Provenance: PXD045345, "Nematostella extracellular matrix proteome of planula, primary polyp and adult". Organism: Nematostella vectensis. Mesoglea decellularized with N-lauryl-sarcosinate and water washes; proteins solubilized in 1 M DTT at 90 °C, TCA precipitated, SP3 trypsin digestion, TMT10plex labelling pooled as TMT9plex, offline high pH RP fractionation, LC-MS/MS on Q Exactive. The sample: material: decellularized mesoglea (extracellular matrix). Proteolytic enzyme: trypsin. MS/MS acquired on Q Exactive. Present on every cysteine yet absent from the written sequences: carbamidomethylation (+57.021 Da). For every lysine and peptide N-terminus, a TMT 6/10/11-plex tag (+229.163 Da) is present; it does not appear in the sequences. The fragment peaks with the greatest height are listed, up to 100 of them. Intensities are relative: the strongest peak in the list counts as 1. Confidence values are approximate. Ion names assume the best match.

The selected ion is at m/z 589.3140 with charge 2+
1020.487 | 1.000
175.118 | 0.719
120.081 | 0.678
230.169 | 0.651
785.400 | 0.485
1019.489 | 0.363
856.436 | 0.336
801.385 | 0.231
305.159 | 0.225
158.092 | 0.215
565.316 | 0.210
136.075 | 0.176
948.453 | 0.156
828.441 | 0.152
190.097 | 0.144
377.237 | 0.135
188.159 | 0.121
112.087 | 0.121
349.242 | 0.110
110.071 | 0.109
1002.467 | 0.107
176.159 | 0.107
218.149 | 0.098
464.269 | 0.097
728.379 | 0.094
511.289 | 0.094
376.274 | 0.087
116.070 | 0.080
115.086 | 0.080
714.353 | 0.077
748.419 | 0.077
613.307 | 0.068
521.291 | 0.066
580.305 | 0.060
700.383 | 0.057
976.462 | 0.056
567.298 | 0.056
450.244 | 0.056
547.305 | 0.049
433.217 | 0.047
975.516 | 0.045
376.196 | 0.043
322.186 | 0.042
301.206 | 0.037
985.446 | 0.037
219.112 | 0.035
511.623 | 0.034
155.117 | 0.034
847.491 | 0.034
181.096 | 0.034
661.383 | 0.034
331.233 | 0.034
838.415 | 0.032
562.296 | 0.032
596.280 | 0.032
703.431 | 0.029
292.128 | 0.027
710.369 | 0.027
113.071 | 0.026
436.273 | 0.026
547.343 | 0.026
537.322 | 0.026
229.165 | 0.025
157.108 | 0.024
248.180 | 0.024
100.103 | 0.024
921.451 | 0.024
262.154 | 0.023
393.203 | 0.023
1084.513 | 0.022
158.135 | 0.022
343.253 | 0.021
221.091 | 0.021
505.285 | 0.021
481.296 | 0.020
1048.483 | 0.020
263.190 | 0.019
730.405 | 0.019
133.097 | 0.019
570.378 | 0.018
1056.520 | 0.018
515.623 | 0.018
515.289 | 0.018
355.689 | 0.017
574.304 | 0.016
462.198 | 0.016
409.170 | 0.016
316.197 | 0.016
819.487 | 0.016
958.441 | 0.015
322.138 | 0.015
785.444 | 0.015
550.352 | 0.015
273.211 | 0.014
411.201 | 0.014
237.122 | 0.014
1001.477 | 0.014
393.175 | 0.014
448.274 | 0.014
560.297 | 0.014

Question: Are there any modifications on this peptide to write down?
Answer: Negative.

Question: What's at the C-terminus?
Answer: Residue: arginine (R).

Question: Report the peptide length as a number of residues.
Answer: Residues: 8.

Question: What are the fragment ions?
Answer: 175.118 -> y(1), 322.186 -> y(2), 450.244 -> y(4), 613.307 -> y(5), 714.353 -> y(6), 801.385 -> y(7), 377.237 -> b(1), 464.269 -> b(2), 565.316 -> b(3), 728.379 -> b(4), 785.400 -> b(5), 856.436 -> b(6), 157.108 -> y(1)-H2O, 158.092 -> y(1)-NH3, 305.159 -> y(2)-NH3, 376.196 -> y(3)-NH3, 433.217 -> y(4)-NH3, 596.280 -> y(5)-NH3, 547.305 -> b(3)-H2O, 710.369 -> b(4)-H2O, 349.242 -> a(1), 436.273 -> a(2), 537.322 -> a(3), 700.383 -> a(4), 828.441 -> a(6), 580.305 -> parent-H2O 2+, 219.112 -> int. AF, 221.091 -> int. YG, 292.128 -> int. YGA, 322.138 -> int. TYG, 393.175 -> int. TYGA, 409.170 -> int. STYG, 112.087 -> immonium R-NH3, 120.081 -> immonium F, 136.075 -> immonium Y, 230.169 -> intact tag

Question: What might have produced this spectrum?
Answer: FSTYGAFR 99%

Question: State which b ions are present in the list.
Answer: b1, b2, b3, b4, b5 and b6.

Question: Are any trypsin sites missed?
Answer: Zero.

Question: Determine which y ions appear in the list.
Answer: y1, y2, y4, y5, y6 and y7.